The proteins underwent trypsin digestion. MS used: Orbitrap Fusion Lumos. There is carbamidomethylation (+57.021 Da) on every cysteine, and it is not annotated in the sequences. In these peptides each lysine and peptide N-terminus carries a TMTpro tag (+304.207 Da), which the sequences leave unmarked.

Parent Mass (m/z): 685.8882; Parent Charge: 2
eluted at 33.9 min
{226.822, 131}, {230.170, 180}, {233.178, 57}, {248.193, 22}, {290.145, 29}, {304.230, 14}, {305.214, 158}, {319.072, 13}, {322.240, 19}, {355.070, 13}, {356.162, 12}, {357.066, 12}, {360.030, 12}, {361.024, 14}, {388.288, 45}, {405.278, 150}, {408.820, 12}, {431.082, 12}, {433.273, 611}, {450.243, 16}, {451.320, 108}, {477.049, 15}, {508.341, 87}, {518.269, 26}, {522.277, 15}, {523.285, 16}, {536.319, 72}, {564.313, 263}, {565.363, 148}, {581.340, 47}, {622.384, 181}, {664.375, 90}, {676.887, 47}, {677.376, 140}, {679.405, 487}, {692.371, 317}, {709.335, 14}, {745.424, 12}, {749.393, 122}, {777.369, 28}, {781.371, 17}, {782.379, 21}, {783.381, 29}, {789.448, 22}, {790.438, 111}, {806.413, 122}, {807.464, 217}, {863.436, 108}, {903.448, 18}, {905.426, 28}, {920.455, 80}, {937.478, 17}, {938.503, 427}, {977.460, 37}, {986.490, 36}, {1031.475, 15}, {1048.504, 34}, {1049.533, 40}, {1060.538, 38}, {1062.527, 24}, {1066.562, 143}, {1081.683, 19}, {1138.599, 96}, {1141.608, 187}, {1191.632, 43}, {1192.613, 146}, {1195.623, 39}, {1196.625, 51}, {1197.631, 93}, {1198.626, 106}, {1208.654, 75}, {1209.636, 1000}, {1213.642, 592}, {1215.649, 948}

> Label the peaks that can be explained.
451.320 y1, 508.341 y2, 565.363 y3, 622.384 y4, 679.405 y5, 807.464 y6, 938.503 y7, 433.273 b1, 564.313 b2, 692.371 b3, 749.393 b4, 806.413 b5, 863.436 b6, 920.455 b7, 790.438 y6-NH3, 405.278 a1, 536.319 a2, 664.375 a3, 676.887 prec-H2O^2, 677.376 prec-NH3^2, 305.214 intact tag

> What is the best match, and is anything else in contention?
- QMQGGGGK, almost certain

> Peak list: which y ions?
y1, y2, y3, y4, y5, y6 and y7.